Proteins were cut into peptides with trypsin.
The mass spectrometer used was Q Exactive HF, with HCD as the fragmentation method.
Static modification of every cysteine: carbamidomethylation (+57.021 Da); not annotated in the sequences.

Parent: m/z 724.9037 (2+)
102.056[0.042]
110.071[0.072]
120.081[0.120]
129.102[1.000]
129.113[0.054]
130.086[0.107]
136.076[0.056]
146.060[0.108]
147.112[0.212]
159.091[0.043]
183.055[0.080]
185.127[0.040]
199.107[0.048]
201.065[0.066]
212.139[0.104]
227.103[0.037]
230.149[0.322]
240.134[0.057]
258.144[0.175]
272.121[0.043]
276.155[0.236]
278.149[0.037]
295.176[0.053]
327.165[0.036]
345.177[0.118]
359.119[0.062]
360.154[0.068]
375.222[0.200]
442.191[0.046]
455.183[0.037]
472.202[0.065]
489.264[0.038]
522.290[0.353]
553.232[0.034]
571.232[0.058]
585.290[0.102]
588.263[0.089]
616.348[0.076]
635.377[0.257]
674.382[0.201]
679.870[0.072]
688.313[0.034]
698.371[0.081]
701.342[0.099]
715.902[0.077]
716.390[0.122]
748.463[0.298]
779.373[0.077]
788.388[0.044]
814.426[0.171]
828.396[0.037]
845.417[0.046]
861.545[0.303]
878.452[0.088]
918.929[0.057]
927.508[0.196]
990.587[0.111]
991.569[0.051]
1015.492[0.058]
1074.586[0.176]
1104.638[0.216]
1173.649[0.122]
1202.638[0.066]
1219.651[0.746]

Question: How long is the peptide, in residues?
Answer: The peptide has 12 residues.

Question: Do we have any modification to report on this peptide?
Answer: No, there is none to report.

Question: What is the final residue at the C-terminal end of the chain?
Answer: Residue: lysine (K).

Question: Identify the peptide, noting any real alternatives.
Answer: TKDNEILLFVEK - very strong, 99%

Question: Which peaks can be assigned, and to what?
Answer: imm. E = 102.056, imm. F = 120.081, y1-H2O+ = 129.102, y1-NH3+ = 130.086, y1+ = 147.112, b2-H2O+ = 212.139, b2+ = 230.149, y2-H2O+ = 258.144, y2+ = 276.155, b3-H2O+ = 327.165, b3+ = 345.177, internal DNE = 359.119, y3+ = 375.222, b4-NH3+ = 442.191, internal DNEI = 472.202, y4+ = 522.290, b5-NH3+ = 571.232, b5+ = 588.263, y5+ = 635.377, y11++ = 674.382, b6+ = 701.342, p-H2O++ = 715.902, p-NH3++ = 716.390, y6+ = 748.463, b7+ = 814.426, y7+ = 861.545, b8+ = 927.508, y8+ = 990.587, b9+ = 1074.586, y9+ = 1104.638, b10+ = 1173.649, y10-NH3+ = 1202.638, y10+ = 1219.651

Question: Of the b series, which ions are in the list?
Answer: b2, b3, b5, b6, b7, b8, b9 and b10.

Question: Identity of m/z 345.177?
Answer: That peak, m/z 345.177, is b3+: the first 3 residues (TKD), charge 1+.

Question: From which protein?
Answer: Pentraxin family member (Mptx2, D3YYJ7, Mus musculus), residues 75 to 86.